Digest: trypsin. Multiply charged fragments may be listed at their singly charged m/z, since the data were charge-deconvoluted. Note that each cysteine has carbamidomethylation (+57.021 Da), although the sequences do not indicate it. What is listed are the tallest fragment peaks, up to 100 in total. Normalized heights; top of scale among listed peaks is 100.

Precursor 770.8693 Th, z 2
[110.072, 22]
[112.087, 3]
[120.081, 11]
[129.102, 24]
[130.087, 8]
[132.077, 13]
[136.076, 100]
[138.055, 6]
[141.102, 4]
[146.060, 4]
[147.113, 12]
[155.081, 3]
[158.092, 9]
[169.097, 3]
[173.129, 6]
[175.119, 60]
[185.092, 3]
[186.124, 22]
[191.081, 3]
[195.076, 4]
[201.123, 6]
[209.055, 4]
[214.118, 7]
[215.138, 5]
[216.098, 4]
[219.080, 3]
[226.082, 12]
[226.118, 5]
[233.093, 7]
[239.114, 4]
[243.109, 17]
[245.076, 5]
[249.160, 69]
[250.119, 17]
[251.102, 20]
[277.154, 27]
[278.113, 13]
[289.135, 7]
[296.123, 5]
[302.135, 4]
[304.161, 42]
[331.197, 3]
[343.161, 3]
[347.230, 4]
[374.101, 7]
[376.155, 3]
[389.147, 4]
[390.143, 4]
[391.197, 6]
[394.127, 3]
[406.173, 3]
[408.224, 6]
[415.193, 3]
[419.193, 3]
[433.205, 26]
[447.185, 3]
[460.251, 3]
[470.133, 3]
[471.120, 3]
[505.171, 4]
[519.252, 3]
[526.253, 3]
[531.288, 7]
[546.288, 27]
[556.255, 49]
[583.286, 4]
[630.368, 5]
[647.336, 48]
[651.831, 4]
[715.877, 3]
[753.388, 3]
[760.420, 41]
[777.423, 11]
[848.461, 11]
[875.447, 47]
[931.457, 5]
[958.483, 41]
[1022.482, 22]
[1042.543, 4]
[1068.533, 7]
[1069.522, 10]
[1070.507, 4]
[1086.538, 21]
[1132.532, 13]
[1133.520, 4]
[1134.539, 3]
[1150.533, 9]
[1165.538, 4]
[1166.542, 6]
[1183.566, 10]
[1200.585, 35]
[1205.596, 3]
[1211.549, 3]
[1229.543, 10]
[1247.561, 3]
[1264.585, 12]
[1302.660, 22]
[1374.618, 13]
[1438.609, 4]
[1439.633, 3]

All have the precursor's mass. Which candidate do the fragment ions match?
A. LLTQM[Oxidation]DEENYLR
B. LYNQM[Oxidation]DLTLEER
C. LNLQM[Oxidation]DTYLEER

LYNQM[Oxidation]DLTLEER, option B.

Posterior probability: 99%
Fragment matches:
mz,ion
112.087,imm. R-NH3
136.076,imm. Y
158.092,y1-NH3
175.119,y1
215.138,int LT
243.109,int NQ
249.160,a2
250.119,int YN-CO
277.154,b2
278.113,int YN
304.161,y2
376.155,int M[Oxidation]DL
390.143,int NQM[Oxidation]
391.197,b3
406.173,int YNQ
415.193,y3-H2O
433.205,y3
505.171,int NQM[Oxidation]D
519.252,b4
546.288,y4
647.336,y5
760.420,y6
875.447,y7
931.457,b8-CH4SO
958.483,y8-CH4SO
1022.482,y8
1086.538,y9-CH4SO
1132.532,y9-H2O
1133.520,y9-NH3
1150.533,y9
1200.585,y10-CH4SO
1247.561,y10-NH3
1264.585,y10